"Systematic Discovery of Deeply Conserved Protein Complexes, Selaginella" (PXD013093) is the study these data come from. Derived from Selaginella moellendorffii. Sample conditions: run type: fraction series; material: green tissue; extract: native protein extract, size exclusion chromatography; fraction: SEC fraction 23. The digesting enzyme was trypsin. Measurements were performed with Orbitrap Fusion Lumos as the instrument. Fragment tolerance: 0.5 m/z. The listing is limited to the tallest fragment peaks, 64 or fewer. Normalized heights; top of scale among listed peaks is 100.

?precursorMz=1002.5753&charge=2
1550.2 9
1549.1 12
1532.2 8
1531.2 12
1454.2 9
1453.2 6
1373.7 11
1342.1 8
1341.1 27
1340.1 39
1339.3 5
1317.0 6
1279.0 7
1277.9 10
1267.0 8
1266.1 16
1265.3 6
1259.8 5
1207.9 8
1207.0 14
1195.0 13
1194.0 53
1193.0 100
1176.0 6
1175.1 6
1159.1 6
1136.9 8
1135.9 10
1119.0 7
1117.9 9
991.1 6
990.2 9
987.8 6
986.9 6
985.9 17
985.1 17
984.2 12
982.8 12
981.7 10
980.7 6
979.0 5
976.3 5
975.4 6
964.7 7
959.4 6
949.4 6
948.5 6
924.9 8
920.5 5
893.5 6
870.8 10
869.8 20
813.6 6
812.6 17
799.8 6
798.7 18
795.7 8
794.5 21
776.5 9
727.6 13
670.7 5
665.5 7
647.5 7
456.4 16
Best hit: TSFSELFPLLAAGTLPLVK
Est. probability: 0.99
Mods: none | Error: +0.9 ppm | Backbone bonds with an ion: 9 of 18 | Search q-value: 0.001 | Measured neutral mass: 2003.136 Da | Residues whose order the peaks leave open: T1-E5, P8-L9, T14-L15, P16-K19
Peak labels: 456.4 is y(4)+, 647.5 is b(6)-H2O+, 665.5 is b(6)+, 670.7 is y(6)+, 727.6 is y(7)+, 794.5 is b(7)-H2O+, 795.7 is b(7)-H2O+ 13C, 798.7 is y(8)+, 799.8 is y(8)+ 13C, 812.6 is b(7)+, 813.6 is b(7)+ 13C, 869.8 is y(9)+, 870.8 is y(9)+ 13C, 964.7 is y(10)-H2O+, 982.8 is y(10)+, 1117.9 is b(10)-H2O+, 1119.0 is b(10)-H2O+ 13C, 1135.9 is b(10)+, 1136.9 is b(10)+ 13C, 1175.1 is y(12)-H2O+, 1193.0 is y(12)+, 1194.0 is y(12)+ 13C, 1207.0 is b(11)+, 1207.9 is b(11)+ 13C, 1259.8 is b(12)-H2O+, 1277.9 is b(12)+, 1279.0 is b(12)+ 13C, 1317.0 is b(13)-H2O+, 1340.1 is y(13)+, 1341.1 is y(13)+ 13C, 1453.2 is y(14)+, 1549.1 is b(15)+, 1550.2 is b(15)+ 13C